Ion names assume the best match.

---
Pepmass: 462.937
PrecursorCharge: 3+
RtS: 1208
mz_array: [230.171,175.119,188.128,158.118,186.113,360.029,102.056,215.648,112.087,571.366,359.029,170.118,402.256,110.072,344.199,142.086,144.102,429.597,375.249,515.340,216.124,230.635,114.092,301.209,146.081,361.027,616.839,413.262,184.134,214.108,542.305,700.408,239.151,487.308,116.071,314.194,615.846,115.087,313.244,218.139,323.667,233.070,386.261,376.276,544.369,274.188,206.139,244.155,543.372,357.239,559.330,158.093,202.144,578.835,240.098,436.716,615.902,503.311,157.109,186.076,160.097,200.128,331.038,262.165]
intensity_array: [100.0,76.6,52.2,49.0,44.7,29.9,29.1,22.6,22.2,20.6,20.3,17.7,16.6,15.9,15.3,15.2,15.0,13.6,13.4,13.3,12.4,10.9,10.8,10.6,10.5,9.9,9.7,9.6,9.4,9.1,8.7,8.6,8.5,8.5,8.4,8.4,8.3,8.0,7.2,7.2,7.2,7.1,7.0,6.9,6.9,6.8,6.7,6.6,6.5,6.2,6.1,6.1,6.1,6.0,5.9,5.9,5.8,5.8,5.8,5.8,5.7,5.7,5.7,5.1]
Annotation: y1 +R = 175.119; y3^2+ +VR = 215.648; y4 +E = 559.330; y5^2+ +Q = 344.199; b2 +[TMT6plex]-LK[Succinyl] = 571.366; b3 +E = 700.408; y1-H2O = 157.109; y1-NH3 = 158.093; y2-NH3 = 314.194; y3-NH3 = 413.262; y4-NH3 = 542.305; a2 = 543.372; Imm-E = 102.056; Imm-R-NH3 = 112.087; intact tag = 230.171
Peptide: [TMT6plex]-LK[Succinyl]EQEVRR
Chance of being right: 0.90
Share of listed intensity explained: 37%; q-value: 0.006; From protein: NADH dehydrogenase [ubiquinone] 1 beta subcomplex subunit 5, mitochondrial (Ndufb5, Q9CQH3); Residues: 151-158; Precursor neutral mass: 1385.789 Da; Residues whose order the peaks leave open: L1-K2, V6-R7

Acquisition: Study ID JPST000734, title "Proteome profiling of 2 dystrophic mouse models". This sample is of Mus musculus origin. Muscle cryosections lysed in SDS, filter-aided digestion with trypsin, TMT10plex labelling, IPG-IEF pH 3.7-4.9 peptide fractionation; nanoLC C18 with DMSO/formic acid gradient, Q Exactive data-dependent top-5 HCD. The peptides result from digestion with trypsin. How were the spectra acquired? On Q Exactive, using HCD.